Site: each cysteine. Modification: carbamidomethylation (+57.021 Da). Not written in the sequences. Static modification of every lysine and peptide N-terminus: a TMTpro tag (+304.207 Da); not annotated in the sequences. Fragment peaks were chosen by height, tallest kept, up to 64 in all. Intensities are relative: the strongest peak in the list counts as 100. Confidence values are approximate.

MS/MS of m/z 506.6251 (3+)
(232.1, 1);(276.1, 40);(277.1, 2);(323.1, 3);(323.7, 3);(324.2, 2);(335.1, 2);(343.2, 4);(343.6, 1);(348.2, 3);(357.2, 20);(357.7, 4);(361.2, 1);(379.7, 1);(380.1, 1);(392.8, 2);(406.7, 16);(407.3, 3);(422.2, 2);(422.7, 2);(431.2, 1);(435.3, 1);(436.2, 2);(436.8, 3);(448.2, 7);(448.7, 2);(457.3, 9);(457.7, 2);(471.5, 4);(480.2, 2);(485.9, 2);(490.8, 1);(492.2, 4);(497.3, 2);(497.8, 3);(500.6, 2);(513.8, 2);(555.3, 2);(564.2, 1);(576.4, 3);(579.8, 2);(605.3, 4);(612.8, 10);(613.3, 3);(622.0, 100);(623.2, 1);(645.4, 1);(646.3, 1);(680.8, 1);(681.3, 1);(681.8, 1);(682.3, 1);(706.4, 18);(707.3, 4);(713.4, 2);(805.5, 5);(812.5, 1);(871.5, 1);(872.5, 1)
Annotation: 276.1 -> y2; 357.2 -> b4^2+; 406.7 -> b5^2+; 457.3 -> b6^2+ or b2-H2O; 492.2 -> y4; 576.4 -> b3; 605.3 -> y5; 612.8 -> b9-H2O^2+; 622.0 -> b9^2+; 706.4 -> y6; 707.3 -> y6 isotope; 805.5 -> y7
Leading candidate: LGTHVTITDTR
Match confidence: near certain, 99%
Competing matches: none close
Modified residues: only the fixed ones
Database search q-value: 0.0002
Protein's organism: Streptomyces formicae
Measured neutral mass: 1516.853 Da

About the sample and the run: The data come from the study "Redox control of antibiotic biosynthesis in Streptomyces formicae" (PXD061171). Taxonomy: Streptomyces formicae. Sample conditions: material: whole-cell biomass; medium: SFM agar; time: 5 days growth. Protease used: trypsin. The measurements used Orbitrap Eclipse as the mass spectrometer and CID for fragmentation. Fragment tolerance: 0.5 m/z.